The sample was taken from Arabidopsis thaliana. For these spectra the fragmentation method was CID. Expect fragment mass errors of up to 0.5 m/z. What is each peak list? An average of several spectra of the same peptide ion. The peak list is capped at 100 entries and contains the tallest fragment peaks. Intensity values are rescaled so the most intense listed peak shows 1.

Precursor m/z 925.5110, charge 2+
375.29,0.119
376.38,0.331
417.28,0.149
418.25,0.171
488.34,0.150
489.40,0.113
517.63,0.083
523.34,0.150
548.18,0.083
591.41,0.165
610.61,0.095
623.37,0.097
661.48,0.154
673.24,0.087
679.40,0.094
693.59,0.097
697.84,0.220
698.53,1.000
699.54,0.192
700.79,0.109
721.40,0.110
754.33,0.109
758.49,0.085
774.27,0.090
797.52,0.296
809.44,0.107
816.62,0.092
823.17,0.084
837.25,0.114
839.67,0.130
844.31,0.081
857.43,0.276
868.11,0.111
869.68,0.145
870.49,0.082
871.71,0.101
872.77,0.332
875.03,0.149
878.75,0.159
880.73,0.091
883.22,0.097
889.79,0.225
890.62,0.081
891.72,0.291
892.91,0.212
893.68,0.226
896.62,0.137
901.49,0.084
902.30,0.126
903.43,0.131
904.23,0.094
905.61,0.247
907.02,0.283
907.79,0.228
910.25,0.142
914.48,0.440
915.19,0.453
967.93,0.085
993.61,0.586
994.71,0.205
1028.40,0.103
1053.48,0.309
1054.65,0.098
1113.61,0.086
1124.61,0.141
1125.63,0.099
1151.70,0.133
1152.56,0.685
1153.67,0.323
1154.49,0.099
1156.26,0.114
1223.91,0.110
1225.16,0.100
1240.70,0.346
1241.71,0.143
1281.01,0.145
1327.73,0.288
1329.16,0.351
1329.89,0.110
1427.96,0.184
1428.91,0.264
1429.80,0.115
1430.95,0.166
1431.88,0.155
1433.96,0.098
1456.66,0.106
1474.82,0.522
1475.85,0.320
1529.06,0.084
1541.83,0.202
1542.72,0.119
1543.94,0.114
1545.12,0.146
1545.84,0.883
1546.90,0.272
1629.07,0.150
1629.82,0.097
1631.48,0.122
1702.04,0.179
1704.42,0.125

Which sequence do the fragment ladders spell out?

Converting the precursor at m/z 925.5110 (2+) to neutral mass gives 1849.007 Da.

The y-ion series, read from the C-terminus, with a start of 19.018 (water plus a proton):
y ion 417.28: +398.26 = an open gap
y ion 488.34: +71.06 = A
y ion 698.53: +210.19 = a gap that may be L/I + P (this step gives no order)
y ion 797.52: +98.99 = V
y ion 896.62: +99.10 = V
y ion 993.61: +96.99 = P
y ion 1153.67: +160.06 = a gap that may be C + G (this step gives no order)
y ion 1240.70: +87.03 = S
y ion 1327.73: +87.03 = S
y ion 1474.82: +147.09 = F
MH+ minus the last y ion: 375.19 = A with the terminal +304.21

Series: b; read from: N-terminus; start: a proton (1.007):
b1 376.38: +375.37 = A with the terminal +304.21
b2 523.34: +146.96 = F
b ion 857.43: +334.09 = an open gap
b ion 1053.48: +196.05 = a gap that may be P + V (this step gives no order)
b ion 1152.56: +99.08 = V

So far the sequence reads (itraq8)-AFSS[gap 160.06]PVV[gap 210.19]A[gap 398.26], with masses in place of the unread parts.

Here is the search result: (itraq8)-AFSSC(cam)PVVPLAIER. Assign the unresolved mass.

The gap of 160.06 is C(cam), calculated 160.031.
The gap of 210.19 is PL, calculated 210.137.
The gap of 398.26 is IER, calculated 398.228.
Peptide mass: 1849.007 Da (calculated).

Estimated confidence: 99%
Peak annotations: b1+ at 376.38 | y3+ at 417.28 | y4+ at 488.34 | b2+ at 523.34 | b4-H2O+ at 679.40 | y6+ at 698.53 | y6+ M+1 at 699.54 | y7+ at 797.52 | b5+ at 857.43 | y8+ at 896.62 | y9+ at 993.61 | y9+ M+1 at 994.71 | b7+ at 1053.48 | b7+ M+1 at 1054.65 | b8+ at 1152.56 | y10+ at 1153.67 | y10+ M+1 at 1154.49 | y11+ at 1240.70 | y11+ M+1 at 1241.71 | y12+ at 1327.73 | y13+ at 1474.82 | y13+ M+1 at 1475.85